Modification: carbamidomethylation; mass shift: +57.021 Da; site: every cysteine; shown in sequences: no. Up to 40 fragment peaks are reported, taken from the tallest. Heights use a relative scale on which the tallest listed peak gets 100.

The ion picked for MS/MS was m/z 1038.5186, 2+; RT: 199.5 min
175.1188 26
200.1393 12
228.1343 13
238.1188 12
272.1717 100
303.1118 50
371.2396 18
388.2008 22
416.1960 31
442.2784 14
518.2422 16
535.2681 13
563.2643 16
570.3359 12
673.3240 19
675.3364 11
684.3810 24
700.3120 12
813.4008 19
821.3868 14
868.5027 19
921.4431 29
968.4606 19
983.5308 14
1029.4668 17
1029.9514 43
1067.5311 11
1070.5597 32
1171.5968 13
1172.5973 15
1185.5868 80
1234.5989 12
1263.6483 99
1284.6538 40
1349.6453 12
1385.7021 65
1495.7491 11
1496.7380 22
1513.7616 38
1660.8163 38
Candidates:
- GMNLFQTVDSDALNQAVPR (strong, 90%)
Modifications: none | Theoretical neutral mass: 2075.0106 Da | Error: +5.8 ppm | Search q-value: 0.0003 | Precursor neutral mass: 2075.023 Da | Stretches of unproven order: G1-N3, A12-L13
Assigned peaks: y1 at 175.1188, y2 at 272.1717, y3 at 371.2396, y4 at 442.2784, y5 at 570.3359, y6 at 684.3810, y8 at 868.5027, y9 at 983.5308, y10 at 1070.5597, y11 at 1185.5868, y12 at 1284.6538, y13 at 1385.7021, y14 at 1513.7616, y15 at 1660.8163, b3 at 303.1118, b4 at 416.1960, b5 at 563.2643, y14-18 at 1495.7491, y14-17 at 1496.7380, a4 at 388.2008, a5 at 535.2681, internal NL-28 at 200.1393, internal NL at 228.1343

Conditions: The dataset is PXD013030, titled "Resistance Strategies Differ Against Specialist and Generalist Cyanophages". Conditions of this sample: organism: Synechococcus; treatment: cyanophage infection. Protease: trypsin. The instrument was Q Exactive, and the fragmentation method was HCD.